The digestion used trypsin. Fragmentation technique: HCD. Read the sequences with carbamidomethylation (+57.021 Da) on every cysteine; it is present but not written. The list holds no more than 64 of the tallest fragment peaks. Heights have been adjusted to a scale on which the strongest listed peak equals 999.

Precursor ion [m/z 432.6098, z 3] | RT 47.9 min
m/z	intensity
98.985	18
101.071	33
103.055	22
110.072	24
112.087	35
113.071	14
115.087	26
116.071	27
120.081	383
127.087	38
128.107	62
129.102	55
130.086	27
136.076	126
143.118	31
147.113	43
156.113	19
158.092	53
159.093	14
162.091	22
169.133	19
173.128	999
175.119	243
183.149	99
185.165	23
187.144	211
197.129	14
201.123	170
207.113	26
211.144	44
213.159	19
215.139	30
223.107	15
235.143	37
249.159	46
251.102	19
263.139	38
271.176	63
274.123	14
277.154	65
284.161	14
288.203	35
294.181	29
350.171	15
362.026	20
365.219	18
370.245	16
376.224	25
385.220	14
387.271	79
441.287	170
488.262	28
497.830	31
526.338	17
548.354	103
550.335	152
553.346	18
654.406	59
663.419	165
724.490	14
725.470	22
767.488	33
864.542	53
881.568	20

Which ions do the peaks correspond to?
a2 (173.128), y1 (175.119), internal LT-CO (187.144), b2 (201.123), y7^2 (441.287), y9^2 (548.354), internal LP-CO (183.149), y2-NH3 (271.176), y5-NH3 (654.406), y7-NH3 (864.542), y1-NH3 (158.092), internal LP (211.144), y2 (288.203), imm(R-NH3) (112.087), y6-NH3 (767.488), y8^2 (497.830), internal LT (215.139), y7 (881.568), y3-NH3 (385.220), b3-H2O (284.161), internal LT-H2O (197.129)

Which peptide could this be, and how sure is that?
SLTLPILRNLR [0.99]

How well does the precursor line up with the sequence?
m/z calculated: 432.6101. Resulting error: -0.7 ppm.

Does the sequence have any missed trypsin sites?
Count: 1. Location: after R8.